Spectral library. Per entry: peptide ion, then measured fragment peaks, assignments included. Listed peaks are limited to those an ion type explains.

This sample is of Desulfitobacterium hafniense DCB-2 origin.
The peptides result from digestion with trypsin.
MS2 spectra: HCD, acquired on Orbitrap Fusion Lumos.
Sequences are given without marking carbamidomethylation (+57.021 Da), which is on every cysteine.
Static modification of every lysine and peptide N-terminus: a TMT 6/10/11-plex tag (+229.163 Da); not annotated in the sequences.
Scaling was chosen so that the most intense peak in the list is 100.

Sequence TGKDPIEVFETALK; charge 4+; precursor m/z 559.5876
102.055;6 imm. E
120.081;51 imm. F
145.097;4 internal-TA-28
173.092;3 internal-TA
185.092;3 internal-DP-28
213.087;4 internal-DP
230.171;15 whole tag
249.124;3 internal-FE-28
277.119;6 internal-FE
376.277;58 y1
430.767;72 b4(2+)
479.294;13 b5(2+)
489.362;52 y2
535.837;21 b6(2+)
600.358;100 b7(2+)
649.892;45 b8(2+)
661.447;19 y4
723.427;11 b9(2+)
772.480;5 y5-18
787.948;11 b10(2+)
790.490;7 y5
829.466;5 b11-18(2+)
829.968;7 b11-18(2+) iso1
860.529;6 b4
937.558;3 y6
1199.709;3 b7
Confidence in the match: almost certain, 99%

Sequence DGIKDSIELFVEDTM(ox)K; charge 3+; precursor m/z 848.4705
120.081;23 imm. F
230.171;100 whole tag
345.199;29 b1
376.278;44 y1
459.315;24 y2-64
487.310;10 a3
494.299;71 b5(2+)
515.305;11 b3
537.816;43 b6(2+)
560.362;40 y3-64
594.358;19 b7(2+)
624.360;8 y3
658.879;97 b8(2+)
675.391;27 y4-64
715.422;51 b9(2+)
788.956;28 b10(2+)
804.433;40 y5-64
827.141;9 precursor-64(3+)
827.471;21 precursor-64(3+) iso1
838.488;8 b11(2+)
903.503;37 y6-64
967.503;7 y6
987.594;8 b5
1050.568;28 y7-64
1292.698;7 y9-64
1293.690;8 y9-64 iso1
1316.751;16 b8
Confidence in the match: almost certain, 99%

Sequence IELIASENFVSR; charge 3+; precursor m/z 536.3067
102.055;7 imm. E
120.081;13 imm. F
158.093;4 y1-17
159.077;28 internal-AS
175.119;17 y1
189.088;6 internal-SE-28
199.072;4 internal-SE-18
217.082;6 internal-SE
230.171;22 whole tag
234.124;5 internal-NF-28
245.125;7 y2-17
262.119;4 internal-NF
262.152;15 y2
315.261;6 a1
343.256;13 b1
361.221;15 y3
444.303;9 a2
472.299;81 b2
478.194;4 internal-SENF
508.289;12 y4
557.388;16 a3
585.383;100 b3
605.306;5 y5-17
622.332;28 y5
670.473;4 a4
698.467;37 b4
733.364;5 y6-18
751.374;10 y6
769.504;14 b5
820.396;4 y7-18
821.382;4 y7-17
838.407;27 y7
838.525;6 b6-18
891.433;5 y8-18
892.424;6 y8-17
909.444;21 y8
Confidence in the match: almost certain, 99%